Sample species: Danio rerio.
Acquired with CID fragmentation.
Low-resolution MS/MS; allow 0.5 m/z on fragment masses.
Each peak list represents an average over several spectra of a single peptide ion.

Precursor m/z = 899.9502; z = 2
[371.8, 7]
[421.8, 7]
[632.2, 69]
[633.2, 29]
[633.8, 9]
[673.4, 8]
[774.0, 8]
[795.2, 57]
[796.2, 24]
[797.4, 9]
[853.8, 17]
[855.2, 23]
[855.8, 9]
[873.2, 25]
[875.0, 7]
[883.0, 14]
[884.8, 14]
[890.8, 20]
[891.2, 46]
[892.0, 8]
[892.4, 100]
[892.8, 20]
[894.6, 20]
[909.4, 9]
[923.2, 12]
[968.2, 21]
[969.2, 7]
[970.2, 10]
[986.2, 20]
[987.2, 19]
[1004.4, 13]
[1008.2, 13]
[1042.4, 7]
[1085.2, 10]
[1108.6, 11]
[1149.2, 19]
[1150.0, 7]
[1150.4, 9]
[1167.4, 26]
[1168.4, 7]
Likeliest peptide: EM[Oxidation]LADDTVLYPLFQK
Estimated probability: 0.90
Competing matches: n/a
Molecular formula: C82H127N17O26S | Matched intensity: 41% | Order not shown by the fragments: E1-D6, T7-L9, P11-K15
Peaks accounted for:
632.2  y5
795.2  y6
1108.6  y9
1004.4  b9
1167.4  b10
371.8  b3-H2O
774.0  b7-H2O
873.2  b8-H2O
986.2  b9-H2O
890.8  precursor-H2O(2+)
633.2  y5 13C
796.2  y6 13C
1168.4  b10 13C